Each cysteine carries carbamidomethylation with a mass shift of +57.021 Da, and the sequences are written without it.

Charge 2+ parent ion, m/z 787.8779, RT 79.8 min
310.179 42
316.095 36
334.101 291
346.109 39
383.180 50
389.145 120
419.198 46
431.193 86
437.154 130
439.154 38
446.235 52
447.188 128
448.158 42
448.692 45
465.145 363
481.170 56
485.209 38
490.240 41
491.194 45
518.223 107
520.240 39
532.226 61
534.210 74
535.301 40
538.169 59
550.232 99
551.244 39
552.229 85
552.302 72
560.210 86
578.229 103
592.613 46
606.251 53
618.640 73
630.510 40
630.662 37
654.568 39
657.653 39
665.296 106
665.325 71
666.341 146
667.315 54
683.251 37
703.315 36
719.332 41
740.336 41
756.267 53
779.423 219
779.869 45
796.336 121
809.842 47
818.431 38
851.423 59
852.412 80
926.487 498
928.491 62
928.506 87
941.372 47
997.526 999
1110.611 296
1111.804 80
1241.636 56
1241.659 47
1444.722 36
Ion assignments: y4 = 552.30; y5 +N = 666.34; y6 +I = 779.42; y7 +F = 926.49; y8 +A = 997.53; y9 +I = 1110.61; y10 +M = 1241.66; b3 +MSD = 334.10; b4 +M = 465.15; b5 +I = 578.23; b7 +AF = 796.34; b3-H2O = 316.10; b5-H2O = 560.21; a5 = 550.23; int. DMIA = 431.19; int. AFIN = 446.24; int. SDMI = 447.19; int. INEY = 520.24
Candidate: MSDMIAFINEYLK
Confidence: almost certain, 99%
Elemental formula: C71H111N15O21S2
Monoisotopic mass: 1573.7520 Da
Mass error: -6.8 ppm
Share of listed intensity explained: 59%
Bonds covered: 7 of 12
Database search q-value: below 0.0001
Stretches of unproven order: M1-D3, E10-K13

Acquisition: Sample conditions: organism: Macaca fascicularis; material: sperm. The proteins were cleaved with trypsin. Run on timsTOF Pro.